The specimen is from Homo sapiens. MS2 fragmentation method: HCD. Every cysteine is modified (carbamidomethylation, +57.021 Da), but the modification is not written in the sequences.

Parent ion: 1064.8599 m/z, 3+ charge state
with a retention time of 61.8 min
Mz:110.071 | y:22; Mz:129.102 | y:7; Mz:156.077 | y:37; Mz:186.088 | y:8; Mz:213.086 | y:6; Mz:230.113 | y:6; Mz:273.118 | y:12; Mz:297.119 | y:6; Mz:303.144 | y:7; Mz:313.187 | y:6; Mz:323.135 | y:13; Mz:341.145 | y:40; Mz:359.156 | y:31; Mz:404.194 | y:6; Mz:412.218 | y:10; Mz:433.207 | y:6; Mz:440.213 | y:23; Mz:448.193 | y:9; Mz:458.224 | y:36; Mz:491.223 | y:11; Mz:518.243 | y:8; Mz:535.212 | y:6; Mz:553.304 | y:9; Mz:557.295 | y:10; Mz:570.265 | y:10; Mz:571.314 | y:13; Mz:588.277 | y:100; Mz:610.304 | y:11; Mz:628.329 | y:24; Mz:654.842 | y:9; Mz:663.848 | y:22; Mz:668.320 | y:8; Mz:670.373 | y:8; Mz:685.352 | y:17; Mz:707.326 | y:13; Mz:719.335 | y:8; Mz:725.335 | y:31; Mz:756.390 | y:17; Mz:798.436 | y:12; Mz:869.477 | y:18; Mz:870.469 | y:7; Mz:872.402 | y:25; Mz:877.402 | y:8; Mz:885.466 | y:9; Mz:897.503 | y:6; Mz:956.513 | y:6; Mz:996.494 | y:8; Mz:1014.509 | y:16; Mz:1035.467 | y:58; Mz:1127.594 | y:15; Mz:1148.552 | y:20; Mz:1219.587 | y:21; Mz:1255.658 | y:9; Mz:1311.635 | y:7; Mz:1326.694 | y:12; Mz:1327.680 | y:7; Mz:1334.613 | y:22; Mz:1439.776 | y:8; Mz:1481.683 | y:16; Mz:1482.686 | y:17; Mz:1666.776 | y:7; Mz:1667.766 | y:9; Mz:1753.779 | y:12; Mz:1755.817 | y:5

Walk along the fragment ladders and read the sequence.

Given a precursor m/z of 1064.8599 and a charge of 3+, the neutral mass equals 3191.558 Da.

y-ion series, C-terminus onward, starting at 19.018 (water plus a proton):
y1 156.077: +137.059 = H
y2 303.144: +147.067 = F
y3 404.194: +101.050 = T
y4 491.223: +87.029 = S
y5 588.277: +97.054 = P
y6 725.335: +137.058 = H
y7 872.402: +147.067 = F
y8 1035.467: +163.065 = Y
y9 1148.552: +113.085 = L/I
y10 1219.587: +71.035 = A
y11 1334.613: +115.026 = D
y12 1481.683: +147.070 = F
y14 1666.776: +185.093 = a mass that would fit A + N, or G + Q
Subtracting the last y ion from MH+: 1525.79 = residues left unassigned

b series, N-terminal end first, starting from the mass of a proton (1.007):
b 359.156: +358.149 = residues left unassigned
b 458.224: +99.068 = V
b 628.329: +170.105 = a mass that would fit A + V, or G + L/I
b 885.466: +257.137 = a mass that would fit E + K, or R + T
b 1014.509: +129.043 = E
b 1127.594: +113.085 = L/I
b 1255.658: +128.064 = Q
b 1326.694: +71.036 = A
b 1439.776: +113.082 = L/I

Joining the ladders at b 1439.776 and y 1666.776: 87.02 = S

That gives <gap 358.149>V<gap 170.105><gap 257.137>ELQALS<gap 185.093>FDALYFHPSTFH; these steps do not settle the rest. L is written for L/I.

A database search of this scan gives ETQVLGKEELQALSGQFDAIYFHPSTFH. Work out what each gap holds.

The gap of 358.149 is ETQ, calculated 358.149.
The gap of 170.105 is LG, calculated 170.106.
The gap of 257.137 is KE, calculated 257.138.
The gap of 185.093 is GQ, calculated 185.080.
Whole peptide: calculated 3191.556 Da, measured 3191.558.

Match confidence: 99%
Annotated peaks: imm(H) at 110.07, y1 at 156.08, internal-GQ at 186.09, b2-18 at 213.09, internal-TQ at 230.11, internal-SGQ at 273.12, y2 at 303.14, internal-LQA at 313.19, b3-18 at 341.15, b3 at 359.16, y3 at 404.19, internal-PSTF at 433.21, b4-18 at 440.21, b4 at 458.22, y4 at 491.22, y5-18 at 570.27, y5 at 588.28, y10(2+) at 610.30, b6 at 628.33, b12-18(2+) at 654.84, b12(2+) at 663.85, y6-18 at 707.33, y6 at 725.34, y7 at 872.40, y15(2+) at 877.40, b8 at 885.47, b9-18 at 996.49, b9 at 1014.51, y8 at 1035.47, b10 at 1127.59, y9 at 1148.55, y10 at 1219.59, b11 at 1255.66, y23(2+) at 1311.64, b12 at 1326.69, y11 at 1334.61, b13 at 1439.78, y12 at 1481.68, y12 M+1 at 1482.69, y14 at 1666.78, y14 M+1 at 1667.77